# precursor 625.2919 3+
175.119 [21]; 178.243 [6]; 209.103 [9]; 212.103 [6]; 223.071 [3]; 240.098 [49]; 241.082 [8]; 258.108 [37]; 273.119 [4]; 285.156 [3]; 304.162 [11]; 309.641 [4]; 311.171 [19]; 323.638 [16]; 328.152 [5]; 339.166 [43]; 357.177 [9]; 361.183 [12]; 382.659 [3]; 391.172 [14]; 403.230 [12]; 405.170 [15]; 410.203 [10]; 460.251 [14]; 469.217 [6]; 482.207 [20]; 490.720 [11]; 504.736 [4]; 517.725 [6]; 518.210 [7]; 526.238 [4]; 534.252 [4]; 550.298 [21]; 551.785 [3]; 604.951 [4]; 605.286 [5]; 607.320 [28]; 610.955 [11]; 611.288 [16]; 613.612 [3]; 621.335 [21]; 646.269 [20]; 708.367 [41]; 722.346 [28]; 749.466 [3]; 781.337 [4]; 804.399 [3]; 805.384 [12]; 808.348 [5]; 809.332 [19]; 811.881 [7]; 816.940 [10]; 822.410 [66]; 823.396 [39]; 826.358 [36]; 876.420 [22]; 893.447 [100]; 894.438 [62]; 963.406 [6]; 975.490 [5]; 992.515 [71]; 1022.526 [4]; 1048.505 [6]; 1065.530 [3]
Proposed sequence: HAHGDQYK(carb)ATDFVADR
Confidence: high, 90%
Chemical formula: C80H116N26O27
Calculated monoisotopic mass: 1872.8503 Da
Protein: Isocitrate dehydrogenase [NADP], mitochondrial (IDH2, P48735)
Position in protein: 173-188
Protein's organism: Homo sapiens
Measured neutral mass: 1872.854 Da
Order not shown by the fragments: H1-A2, H3-D5, A14-D15
Peak labels:
175.119,y_1 +R
361.183,y_3 +AD
460.251,y_4 +V
607.320,y_5 +F
304.162,y_5++
722.346,y_6 +D
823.396,y_7 +T
894.438,y_8 +A
1065.530,y_9 +K(carb)
209.103,b_2 +HA
518.210,b_5 +HGD
646.269,b_6 +Q
323.638,b_6++
809.332,b_7 +Y
405.170,b_7++
490.720,b_8++ +K(carb)
526.238,b_9++ +A
273.119,y_2-NH3
805.384,y_7-H2O
876.420,y_8-H2O
1048.505,y_9-NH3
328.152,b_3-H2O
963.406,b_8-NH3
482.207,b_8-NH3++
517.725,b_9-NH3++
781.337,a_7

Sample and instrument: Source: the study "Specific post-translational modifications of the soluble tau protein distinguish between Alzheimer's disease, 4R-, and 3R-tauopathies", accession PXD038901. Source species: Homo sapiens. Sample details: material: post mortem brain cortex. Digestion protease: trypsin. Instrument = Orbitrap Fusion Lumos; fragmentation = HCD.